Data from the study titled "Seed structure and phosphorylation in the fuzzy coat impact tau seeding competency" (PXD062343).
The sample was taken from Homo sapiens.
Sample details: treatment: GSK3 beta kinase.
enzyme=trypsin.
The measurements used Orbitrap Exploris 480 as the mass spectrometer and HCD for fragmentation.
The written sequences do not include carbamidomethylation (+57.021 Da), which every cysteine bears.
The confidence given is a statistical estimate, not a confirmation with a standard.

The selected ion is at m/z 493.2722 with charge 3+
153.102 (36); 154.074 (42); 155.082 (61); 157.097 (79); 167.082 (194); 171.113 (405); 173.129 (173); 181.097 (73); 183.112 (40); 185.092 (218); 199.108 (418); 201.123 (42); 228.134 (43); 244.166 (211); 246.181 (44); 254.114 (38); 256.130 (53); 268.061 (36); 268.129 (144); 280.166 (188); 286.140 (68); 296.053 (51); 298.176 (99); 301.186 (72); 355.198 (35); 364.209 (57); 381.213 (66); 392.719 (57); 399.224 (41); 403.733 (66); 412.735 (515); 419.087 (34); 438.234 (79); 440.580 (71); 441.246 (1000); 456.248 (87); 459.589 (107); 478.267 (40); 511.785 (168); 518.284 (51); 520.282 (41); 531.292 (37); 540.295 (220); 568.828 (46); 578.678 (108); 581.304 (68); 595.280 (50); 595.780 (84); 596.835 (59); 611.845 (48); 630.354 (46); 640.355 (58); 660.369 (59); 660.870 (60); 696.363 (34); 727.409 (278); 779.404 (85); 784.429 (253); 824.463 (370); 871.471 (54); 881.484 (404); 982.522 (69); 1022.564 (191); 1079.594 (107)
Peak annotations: no ion series assigned
Proposed sequence: unknown